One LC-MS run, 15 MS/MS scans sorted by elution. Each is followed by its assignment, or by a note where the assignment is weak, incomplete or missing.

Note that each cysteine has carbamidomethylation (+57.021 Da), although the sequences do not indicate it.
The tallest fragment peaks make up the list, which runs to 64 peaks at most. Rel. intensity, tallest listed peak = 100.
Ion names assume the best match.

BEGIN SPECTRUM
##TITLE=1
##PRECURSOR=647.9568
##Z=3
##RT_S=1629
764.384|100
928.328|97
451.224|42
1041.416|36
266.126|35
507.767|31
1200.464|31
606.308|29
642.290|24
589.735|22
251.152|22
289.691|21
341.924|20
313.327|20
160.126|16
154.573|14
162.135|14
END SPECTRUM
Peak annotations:
251.15,int IH
266.13,b(2)
451.22,y(9)^2
507.77,y(10)^2
589.74,b(10)^2
606.31,y(6)
764.38,y(8)
928.33,b(8)
1041.42,b(9)
Top hit: HQEESDSDIHGTPSSTSK [90%]
Monoisotopic mass: 1940.8348 Da
Backbone bonds with an ion: 5 of 17
Protein's organism: Mus musculus

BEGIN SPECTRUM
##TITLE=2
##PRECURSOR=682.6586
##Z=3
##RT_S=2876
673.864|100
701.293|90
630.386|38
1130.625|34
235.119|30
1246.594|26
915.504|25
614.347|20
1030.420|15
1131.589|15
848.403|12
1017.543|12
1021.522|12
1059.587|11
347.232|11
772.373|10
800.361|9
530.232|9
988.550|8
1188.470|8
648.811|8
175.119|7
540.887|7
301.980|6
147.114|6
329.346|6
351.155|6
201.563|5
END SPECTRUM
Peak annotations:
147.11,y(1)
347.23,y(3)
351.16,b(8)^2
530.23,b(6)
630.39,y(6)
701.29,b(8)
772.37,a(9)
800.36,b(9)
915.50,y(9)
1030.42,b(11)
1188.47,b(13)
1246.59,y(12)
Top hit: SRGGGDGNVDDTGNNPSVSLK [90%]
Monoisotopic mass: 2044.9410 Da
Backbone bonds with an ion: 9 of 20
Protein's organism: Mus musculus

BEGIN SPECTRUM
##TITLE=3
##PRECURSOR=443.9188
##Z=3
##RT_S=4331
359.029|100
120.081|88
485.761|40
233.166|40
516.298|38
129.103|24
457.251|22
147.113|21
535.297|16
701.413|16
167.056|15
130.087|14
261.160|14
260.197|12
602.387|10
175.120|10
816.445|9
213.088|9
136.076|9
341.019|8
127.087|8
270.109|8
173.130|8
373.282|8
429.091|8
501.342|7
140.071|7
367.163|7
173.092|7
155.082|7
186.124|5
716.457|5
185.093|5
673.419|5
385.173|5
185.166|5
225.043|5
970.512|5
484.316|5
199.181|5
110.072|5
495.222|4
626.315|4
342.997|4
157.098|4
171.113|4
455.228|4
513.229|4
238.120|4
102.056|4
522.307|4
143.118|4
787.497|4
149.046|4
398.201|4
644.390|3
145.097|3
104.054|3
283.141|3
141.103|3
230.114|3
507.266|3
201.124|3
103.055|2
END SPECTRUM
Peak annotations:
102.06,Imm-E
129.10,y(1)-H2O
130.09,y(1)-NH3
147.11,y(1)
213.09,b(2)-H2O
261.16,y(2)
485.76,b(8)^2
535.30,b(9)^2
701.41,y(6)
970.51,b(8)
Top hit: TERELLEVVNK [85%]
Monoisotopic mass: 1328.7300 Da
Backbone bonds with an ion: 4 of 10
Protein's organism: Mus musculus

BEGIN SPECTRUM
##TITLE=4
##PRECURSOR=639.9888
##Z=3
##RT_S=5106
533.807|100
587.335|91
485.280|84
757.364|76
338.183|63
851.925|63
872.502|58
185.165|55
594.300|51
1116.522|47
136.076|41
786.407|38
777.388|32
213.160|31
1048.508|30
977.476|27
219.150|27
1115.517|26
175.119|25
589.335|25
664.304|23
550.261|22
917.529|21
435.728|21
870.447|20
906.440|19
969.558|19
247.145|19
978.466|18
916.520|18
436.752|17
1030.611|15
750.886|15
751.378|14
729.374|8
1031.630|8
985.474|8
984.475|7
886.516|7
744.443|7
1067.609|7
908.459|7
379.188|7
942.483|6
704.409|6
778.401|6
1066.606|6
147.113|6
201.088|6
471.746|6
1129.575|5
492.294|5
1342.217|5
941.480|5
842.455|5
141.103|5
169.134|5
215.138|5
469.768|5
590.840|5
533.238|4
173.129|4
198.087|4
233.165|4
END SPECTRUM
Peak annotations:
136.08,Imm-Y
175.12,y(1)
338.18,y(2)
379.19,b(7)^2
435.73,b(8)^2
533.24,y(4)-NH3
550.26,y(4)
594.30,b(6)
664.30,y(5)
729.37,a(7)
757.36,b(7)
777.39,y(6)
842.46,a(8)
870.45,b(8)
906.44,y(7)
941.48,b(9)
977.48,y(8)
1048.51,y(9)
Top hit: HLATGNYLAAELNPDYR [99%]
Monoisotopic mass: 1916.9381 Da
Backbone bonds with an ion: 10 of 16
Protein's organism: Mus musculus

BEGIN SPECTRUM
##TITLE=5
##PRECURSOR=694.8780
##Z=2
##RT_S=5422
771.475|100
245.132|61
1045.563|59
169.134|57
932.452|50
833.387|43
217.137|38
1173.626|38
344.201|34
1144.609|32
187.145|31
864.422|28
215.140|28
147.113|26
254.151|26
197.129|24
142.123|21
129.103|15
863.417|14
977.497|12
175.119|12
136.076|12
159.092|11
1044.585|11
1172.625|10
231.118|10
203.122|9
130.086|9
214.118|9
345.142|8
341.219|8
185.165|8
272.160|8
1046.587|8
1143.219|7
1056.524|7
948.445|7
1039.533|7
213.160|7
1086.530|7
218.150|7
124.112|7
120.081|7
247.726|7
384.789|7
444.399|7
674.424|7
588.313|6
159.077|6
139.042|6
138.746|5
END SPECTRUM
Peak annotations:
175.12,y(1)
217.14,a(2)
245.13,b(2)
344.20,b(3)
833.39,y(7)
932.45,y(8)
1045.56,y(9)
1144.61,y(10)
Top hit: LMVLVNNVEMAR [90%]
Monoisotopic mass: 1387.7316 Da
Backbone bonds with an ion: 5 of 11
Protein's organism: Mus musculus
Further peaks fit a co-eluting peptide: LTGADGTPPGFLLK, 2+, precursor 693.89. Ions: y(1) 147.11, b(2) 215.14, b(3) 272.16, y(6) 674.42, y(7) 771.48, y(12) 1172.63

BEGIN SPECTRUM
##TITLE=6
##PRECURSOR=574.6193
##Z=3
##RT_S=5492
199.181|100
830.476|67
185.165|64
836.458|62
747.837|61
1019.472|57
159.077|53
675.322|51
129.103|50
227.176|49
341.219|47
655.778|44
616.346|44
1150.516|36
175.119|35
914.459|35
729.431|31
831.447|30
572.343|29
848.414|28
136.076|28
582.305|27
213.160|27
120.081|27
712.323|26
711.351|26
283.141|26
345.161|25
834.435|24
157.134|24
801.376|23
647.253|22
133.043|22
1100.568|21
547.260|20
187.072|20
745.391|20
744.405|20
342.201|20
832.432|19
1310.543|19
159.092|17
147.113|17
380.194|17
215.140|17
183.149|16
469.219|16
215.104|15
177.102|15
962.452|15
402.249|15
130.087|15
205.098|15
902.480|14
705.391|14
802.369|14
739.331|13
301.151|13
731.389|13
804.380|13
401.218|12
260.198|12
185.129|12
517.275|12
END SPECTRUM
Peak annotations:
133.04,Imm-C(cam)
136.08,Imm-Y
175.12,y(1)
199.18,a(2)
227.18,b(2)
283.14,y(4)-NH3^2
345.16,int ALC
380.19,int HEL
469.22,y(3)
582.31,y(4)
655.78,y(10)^2
711.35,y(5)
712.32,y(11)^2
739.33,y(12)-NH3^2
747.84,y(12)^2
804.38,y(13)^2
848.41,y(6)
962.45,y(7)
1019.47,y(8)
1150.52,y(9)
1310.54,y(10)
Top hit: ILALCMGNHELYMR isolated at M+1 [90%]
Monoisotopic mass: 1719.8259 Da
Backbone bonds with an ion: 12 of 13

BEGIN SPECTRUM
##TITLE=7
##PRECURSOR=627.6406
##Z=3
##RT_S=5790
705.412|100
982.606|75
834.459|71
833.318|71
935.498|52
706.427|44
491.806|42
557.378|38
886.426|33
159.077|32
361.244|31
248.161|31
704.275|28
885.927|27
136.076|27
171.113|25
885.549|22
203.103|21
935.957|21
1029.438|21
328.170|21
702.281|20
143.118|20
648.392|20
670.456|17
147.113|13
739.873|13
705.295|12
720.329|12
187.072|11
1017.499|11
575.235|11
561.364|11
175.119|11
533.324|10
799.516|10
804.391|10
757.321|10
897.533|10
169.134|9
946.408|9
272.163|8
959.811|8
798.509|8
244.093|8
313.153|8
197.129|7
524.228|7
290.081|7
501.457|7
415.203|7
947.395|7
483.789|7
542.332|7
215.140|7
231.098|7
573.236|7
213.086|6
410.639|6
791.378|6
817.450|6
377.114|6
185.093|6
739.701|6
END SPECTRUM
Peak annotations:
147.11,y(1)
248.16,y(2)
328.17,b(3)
361.24,y(3)
377.11,int SCE
415.20,b(4)
561.36,y(5)
573.24,int PVSCE
575.24,b(5)
648.39,y(6)
702.28,int PVSCEE
704.28,b(6)
705.41,y(7)
833.32,b(7)
834.46,y(8)
935.50,y(9)
946.41,b(8)
1029.44,b(9)-H2O
Top hit: MPVSCEELTEGSSLLTK [99%]
Monoisotopic mass: 1879.8907 Da
Backbone bonds with an ion: 13 of 16
Protein's organism: Mus musculus

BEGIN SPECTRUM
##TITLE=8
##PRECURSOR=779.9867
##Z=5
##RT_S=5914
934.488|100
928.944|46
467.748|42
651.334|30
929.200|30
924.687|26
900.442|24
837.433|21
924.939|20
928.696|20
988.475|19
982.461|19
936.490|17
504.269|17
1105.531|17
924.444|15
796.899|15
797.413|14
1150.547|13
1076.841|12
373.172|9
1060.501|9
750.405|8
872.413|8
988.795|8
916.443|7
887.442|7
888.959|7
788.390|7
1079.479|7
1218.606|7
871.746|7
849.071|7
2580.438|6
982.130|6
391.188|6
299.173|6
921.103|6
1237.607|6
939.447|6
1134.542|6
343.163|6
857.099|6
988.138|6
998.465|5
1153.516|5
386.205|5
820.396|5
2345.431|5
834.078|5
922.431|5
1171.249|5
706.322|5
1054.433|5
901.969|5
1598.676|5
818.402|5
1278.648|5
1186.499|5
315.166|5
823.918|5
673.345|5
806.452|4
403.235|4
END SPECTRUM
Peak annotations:
299.17,b(3)
315.17,int INS
373.17,y(3)-H2O
386.21,b(4)
391.19,y(3)
467.75,y(8)^2
504.27,y(4)
651.33,y(5)
750.41,y(6)
806.45,b(8)
820.40,y(7)-NH3
837.43,y(7)
888.96,b(17)^2
934.49,y(8)
988.14,b(28)^3
1060.50,y(19)^2
1150.55,y(10)
1237.61,y(11)
1598.68,y(14)
Top hit: AINSLGIHVLDSSRPTDPLSHSSNCSSEPSVFIEDK [90%]
Monoisotopic mass: 3894.8694 Da
Backbone bonds with an ion: 13 of 35
Protein's organism: Mus musculus

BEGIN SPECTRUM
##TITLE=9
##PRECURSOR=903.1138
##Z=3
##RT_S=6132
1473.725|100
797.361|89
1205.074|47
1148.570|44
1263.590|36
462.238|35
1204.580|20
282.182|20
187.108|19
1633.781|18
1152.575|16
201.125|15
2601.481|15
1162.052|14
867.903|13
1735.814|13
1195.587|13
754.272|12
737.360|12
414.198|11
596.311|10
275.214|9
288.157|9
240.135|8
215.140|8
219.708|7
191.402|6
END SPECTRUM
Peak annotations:
187.11,b(2)
201.13,int SI
215.14,int LT
282.18,b(3)-H2O
288.16,int SIS
462.24,y(3)
737.36,y(12)^2
867.90,y(14)^2
1148.57,y(9)
1204.58,y(21)^2
1205.07,y(21)^2 iso1
1263.59,y(10)
1473.73,y(12)
1633.78,y(13)
Top hit: VSISGTSVELTCPLDSDENLKWEK [90%]
Monoisotopic mass: 2706.3058 Da
Backbone bonds with an ion: 8 of 23
Protein's organism: Mus musculus

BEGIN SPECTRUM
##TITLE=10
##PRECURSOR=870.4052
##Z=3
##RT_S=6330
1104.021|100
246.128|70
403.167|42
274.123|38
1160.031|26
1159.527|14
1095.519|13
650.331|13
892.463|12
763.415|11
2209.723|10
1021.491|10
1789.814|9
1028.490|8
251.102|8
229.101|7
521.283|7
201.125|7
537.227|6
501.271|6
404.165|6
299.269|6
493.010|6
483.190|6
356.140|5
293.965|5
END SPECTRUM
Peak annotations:
246.13,a(2)
274.12,b(2)
403.17,b(3)
521.28,y(4)
650.33,y(5)
763.42,y(6)
892.46,y(7)
1021.49,y(8)
1095.52,y(19)-NH3^2
1104.02,y(19)^2
1159.53,y(20)-H2O^2
1160.03,y(20)-NH3^2
Top hit: CLEPPSHPEEPSDLEELEQFAR [90%]
Monoisotopic mass: 2608.1751 Da
Backbone bonds with an ion: 7 of 21
Protein's organism: Mus musculus

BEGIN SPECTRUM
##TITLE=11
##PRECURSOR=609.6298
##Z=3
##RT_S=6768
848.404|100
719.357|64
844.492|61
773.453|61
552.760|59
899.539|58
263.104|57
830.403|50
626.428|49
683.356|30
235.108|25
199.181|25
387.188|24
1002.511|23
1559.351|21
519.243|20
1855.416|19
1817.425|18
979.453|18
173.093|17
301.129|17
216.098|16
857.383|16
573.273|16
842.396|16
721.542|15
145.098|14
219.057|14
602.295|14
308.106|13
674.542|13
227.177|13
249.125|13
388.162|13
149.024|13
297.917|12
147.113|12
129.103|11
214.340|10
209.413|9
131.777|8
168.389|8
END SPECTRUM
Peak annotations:
129.10,y(1)-H2O
147.11,y(1)
301.13,b(2)
387.19,y(3)-H2O
388.16,b(3)
519.24,y(4)
683.36,b(6)-H2O
719.36,y(6)
848.40,y(7)
Top hit: YHSLLSFMESLNEEK [90%]
Monoisotopic mass: 1825.8557 Da
Backbone bonds with an ion: 6 of 14
Protein's organism: Mus musculus

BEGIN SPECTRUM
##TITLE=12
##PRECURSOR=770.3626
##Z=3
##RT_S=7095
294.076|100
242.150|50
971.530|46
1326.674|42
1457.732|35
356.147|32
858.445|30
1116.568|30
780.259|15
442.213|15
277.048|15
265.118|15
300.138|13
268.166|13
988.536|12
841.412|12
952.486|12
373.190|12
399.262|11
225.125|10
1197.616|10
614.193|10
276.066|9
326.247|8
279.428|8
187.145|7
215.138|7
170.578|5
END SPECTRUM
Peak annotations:
225.13,b(2)-NH3
242.15,b(2)
268.17,int PGI
276.07,y(2)-H2O
294.08,y(2)
356.15,int PEE
373.19,b(3)
442.21,b(4)-H2O
780.26,y(6)
Top hit: LQMSVPGILNPHEIPEEMCD [60%]

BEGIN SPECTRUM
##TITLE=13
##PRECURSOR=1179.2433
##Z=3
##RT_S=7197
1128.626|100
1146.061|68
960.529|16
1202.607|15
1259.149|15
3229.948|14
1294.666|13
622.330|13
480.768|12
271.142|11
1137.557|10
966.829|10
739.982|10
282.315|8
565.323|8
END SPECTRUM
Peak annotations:
271.14,b(3)
480.77,y(9)^2
622.33,y(6)
960.53,y(9)
1128.63,y(11)
1137.56,y(21)-NH3^2
1146.06,y(21)^2
1202.61,y(22)^2
1259.15,y(23)^2
1294.67,y(24)^2
Top hit: GVNWCETTALLPNGGCQYLCLPAPQIGPHSPK [90%]
Monoisotopic mass: 3534.6847 Da
Backbone bonds with an ion: 8 of 31
Protein's organism: Mus musculus

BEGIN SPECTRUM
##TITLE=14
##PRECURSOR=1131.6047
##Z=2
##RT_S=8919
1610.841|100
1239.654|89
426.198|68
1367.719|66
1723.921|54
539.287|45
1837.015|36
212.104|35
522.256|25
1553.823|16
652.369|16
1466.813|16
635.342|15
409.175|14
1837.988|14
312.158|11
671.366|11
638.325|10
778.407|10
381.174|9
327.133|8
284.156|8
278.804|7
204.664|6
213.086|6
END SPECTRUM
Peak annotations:
212.10,b(2)
213.09,int PD
312.16,int PDV
327.13,b(3)
409.18,b(4)-NH3
426.20,b(4)
522.26,b(5)-NH3
539.29,b(5)
635.34,b(6)-NH3
638.33,y(5)
652.37,b(6)
778.41,b(8)-H2O
1239.65,y(10)
1367.72,y(11)
1553.82,y(13)
1610.84,y(14)
1723.92,y(15)
1837.02,y(16)
Top hit: NPDVLLGSVQPMFLLTNTFR [90%]
Monoisotopic mass: 2261.1878 Da
Backbone bonds with an ion: 9 of 19
Protein's organism: Mus musculus

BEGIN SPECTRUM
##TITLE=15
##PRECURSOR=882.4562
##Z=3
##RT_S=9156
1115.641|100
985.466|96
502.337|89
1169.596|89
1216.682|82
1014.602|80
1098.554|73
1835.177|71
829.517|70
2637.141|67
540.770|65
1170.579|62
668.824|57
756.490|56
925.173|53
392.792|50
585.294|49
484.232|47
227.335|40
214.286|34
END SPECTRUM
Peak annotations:
484.23,b(9)-H2O^2
502.34,y(4)
540.77,b(10)-H2O^2
585.29,b(11)^2
829.52,y(7)
985.47,b(9)
1014.60,y(9)
1098.55,b(10)
1115.64,y(10)
1169.60,b(11)
1170.58,b(22)-H2O^2
1216.68,y(11)
Top hit: DTEGRDPLTIAMETTNADIVTLLR [90%]
Monoisotopic mass: 2644.3378 Da
Backbone bonds with an ion: 8 of 23
Protein's organism: Mus musculus

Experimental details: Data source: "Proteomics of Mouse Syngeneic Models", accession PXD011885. The sample under study is from Mus musculus. Enzyme: trypsin. Acquisition details: instrument Q Exactive, fragmentation HCD.